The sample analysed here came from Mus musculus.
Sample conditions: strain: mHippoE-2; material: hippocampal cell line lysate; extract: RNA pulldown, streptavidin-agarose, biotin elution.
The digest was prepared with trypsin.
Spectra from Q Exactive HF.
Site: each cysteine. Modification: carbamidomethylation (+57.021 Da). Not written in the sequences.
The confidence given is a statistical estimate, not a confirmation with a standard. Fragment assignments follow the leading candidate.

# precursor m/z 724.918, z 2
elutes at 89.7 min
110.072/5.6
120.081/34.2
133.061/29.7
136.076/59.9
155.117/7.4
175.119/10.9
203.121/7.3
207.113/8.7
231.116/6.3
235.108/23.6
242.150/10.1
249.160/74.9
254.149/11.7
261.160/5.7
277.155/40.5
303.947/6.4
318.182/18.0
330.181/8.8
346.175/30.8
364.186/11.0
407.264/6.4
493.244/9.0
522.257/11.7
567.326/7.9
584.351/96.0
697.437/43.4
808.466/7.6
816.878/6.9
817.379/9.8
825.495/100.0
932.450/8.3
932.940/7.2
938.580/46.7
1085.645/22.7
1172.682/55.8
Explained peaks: y1 = 175.119; y5 = 584.351; y6 = 697.437; y7 = 825.495; y8 = 938.580; y9 = 1085.645; y10 = 1172.682; b2 = 277.155; b3 = 364.186; y5-NH3 = 567.326; y7-NH3 = 808.466; b3-H2O = 346.175; b4-H2O = 493.244; a2 = 249.160; int. SF-CO = 207.113; int. SF = 235.108; int. IQ = 242.150; int. FI = 261.160; immonium F = 120.081; immonium Y = 136.076
Rank 1: YLSFIQLPLAQR, 99%
Calculated monoisotopic mass: 1447.8187 Da
Bonds covered: 7 of 11
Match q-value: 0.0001
Precursor neutral mass: 1447.821 Da